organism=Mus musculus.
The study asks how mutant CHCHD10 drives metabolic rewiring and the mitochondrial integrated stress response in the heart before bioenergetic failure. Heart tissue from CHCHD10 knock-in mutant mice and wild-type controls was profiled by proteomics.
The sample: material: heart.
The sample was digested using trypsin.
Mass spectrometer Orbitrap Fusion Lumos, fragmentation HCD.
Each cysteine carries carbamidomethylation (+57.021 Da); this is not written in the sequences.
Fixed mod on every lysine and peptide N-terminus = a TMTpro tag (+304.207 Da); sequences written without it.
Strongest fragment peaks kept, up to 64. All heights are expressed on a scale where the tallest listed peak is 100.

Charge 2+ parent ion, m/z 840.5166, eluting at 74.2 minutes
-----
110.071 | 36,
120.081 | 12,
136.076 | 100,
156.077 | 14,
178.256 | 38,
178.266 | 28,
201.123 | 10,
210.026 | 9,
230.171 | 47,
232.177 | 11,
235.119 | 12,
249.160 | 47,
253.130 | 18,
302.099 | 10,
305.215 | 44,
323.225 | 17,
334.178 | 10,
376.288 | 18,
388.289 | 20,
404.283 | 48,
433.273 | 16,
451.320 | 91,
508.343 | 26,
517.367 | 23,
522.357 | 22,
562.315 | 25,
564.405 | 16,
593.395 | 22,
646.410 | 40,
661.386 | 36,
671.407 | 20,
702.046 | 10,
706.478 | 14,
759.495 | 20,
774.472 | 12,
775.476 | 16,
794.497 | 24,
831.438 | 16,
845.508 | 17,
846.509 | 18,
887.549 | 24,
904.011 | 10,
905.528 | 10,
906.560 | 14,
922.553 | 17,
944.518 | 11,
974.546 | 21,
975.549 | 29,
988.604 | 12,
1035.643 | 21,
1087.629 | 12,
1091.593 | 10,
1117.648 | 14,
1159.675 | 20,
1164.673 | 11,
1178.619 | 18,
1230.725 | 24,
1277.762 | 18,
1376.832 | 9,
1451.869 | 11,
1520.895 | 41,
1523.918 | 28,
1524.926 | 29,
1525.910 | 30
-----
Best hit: QEVLAELAAK (confidence 99%)
Error: +4.3 ppm
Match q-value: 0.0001
Protein: Alanine aminotransferase 1 (Gpt, Q8QZR5)
Residues: 380-389
Taxon: Mus musculus
Residues the ladder does not order: none
Peaks accounted for: 451.320: y1+, 522.357: y2+, 593.395: y3+, 706.478: y4+, 906.560: y6+, 433.273: b1+, 562.315: b2+, 661.386: b3+, 774.472: b4+, 845.508: b5+, 974.546: b6+, 1087.629: b7+, 1230.725: y9-NH3+, 305.215: whole tag, 846.509: b5+ isotope